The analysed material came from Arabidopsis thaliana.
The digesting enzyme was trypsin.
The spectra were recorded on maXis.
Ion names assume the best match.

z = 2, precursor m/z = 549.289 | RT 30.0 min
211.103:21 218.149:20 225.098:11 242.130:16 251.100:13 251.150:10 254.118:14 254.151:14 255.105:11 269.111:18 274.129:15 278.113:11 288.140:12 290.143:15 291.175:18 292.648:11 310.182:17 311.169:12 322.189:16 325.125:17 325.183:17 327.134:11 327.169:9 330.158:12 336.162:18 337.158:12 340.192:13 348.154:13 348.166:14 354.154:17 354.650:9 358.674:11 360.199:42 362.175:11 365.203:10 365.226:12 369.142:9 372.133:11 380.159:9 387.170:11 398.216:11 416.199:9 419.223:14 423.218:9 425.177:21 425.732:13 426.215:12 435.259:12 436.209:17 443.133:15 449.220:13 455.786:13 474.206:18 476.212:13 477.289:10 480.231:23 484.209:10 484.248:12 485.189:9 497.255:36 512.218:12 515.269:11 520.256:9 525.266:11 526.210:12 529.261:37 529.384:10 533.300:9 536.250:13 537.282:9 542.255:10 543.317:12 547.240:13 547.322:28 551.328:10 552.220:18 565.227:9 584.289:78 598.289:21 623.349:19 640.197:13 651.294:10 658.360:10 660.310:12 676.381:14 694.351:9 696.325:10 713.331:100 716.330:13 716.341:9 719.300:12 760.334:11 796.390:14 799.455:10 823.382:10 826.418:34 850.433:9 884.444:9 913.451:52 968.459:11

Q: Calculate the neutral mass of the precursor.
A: 1096.563 Da, which is the difference m/z − 1.00728 multiplied by 2.

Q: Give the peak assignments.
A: b3-H2O at 254.151; y5 2+ at 292.648; y6-H2O 2+ at 348.166; y3 at 360.199; internal ESHA at 425.177; y4-NH3 at 480.231; y4 at 497.255; y5 at 584.289; y6 at 713.331; y7 at 826.418; y8 at 913.451

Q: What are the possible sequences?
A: LASIESHANR
Confidence: 0.99
Competing matches: none found